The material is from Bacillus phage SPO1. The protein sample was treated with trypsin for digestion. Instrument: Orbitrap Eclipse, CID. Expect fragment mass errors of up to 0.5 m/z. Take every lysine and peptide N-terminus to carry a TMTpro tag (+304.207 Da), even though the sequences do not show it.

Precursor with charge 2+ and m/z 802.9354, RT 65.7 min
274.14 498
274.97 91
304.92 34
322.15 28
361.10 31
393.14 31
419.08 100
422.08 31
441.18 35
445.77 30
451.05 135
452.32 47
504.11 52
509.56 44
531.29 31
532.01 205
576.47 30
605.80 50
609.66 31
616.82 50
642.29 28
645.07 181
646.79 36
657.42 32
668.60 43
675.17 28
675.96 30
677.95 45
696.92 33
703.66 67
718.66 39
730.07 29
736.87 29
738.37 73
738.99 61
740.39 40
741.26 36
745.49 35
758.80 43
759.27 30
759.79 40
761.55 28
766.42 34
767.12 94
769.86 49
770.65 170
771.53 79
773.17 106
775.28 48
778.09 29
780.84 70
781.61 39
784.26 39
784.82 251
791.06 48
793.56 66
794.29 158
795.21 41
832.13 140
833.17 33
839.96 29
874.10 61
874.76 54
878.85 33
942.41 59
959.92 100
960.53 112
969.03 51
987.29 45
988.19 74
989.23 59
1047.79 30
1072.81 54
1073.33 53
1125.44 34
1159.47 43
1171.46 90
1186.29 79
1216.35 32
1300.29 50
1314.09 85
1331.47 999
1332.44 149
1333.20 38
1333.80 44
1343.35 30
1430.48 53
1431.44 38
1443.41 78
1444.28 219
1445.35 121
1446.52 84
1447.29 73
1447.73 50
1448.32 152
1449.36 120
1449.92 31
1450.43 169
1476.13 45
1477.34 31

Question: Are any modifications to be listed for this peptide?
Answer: No modification to report.

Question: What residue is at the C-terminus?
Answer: R (arginine).

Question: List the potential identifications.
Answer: NLLQTNGNGDVR [confident]

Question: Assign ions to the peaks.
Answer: 1331.47 b10, 274.14 y2, 532.01 b2, 645.07 b3, 1332.44 b10 isotope, 832.13 y8, 960.53 y9 or a6, 773.17 b4, 419.08 b1, 1186.29 y11, 1430.48 b11, 1073.33 y10, 504.11 a2, 1159.47 b8, 1431.44 b11 isotope, 833.17 y8 isotope, 1216.35 b9

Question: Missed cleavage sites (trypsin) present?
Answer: No, none.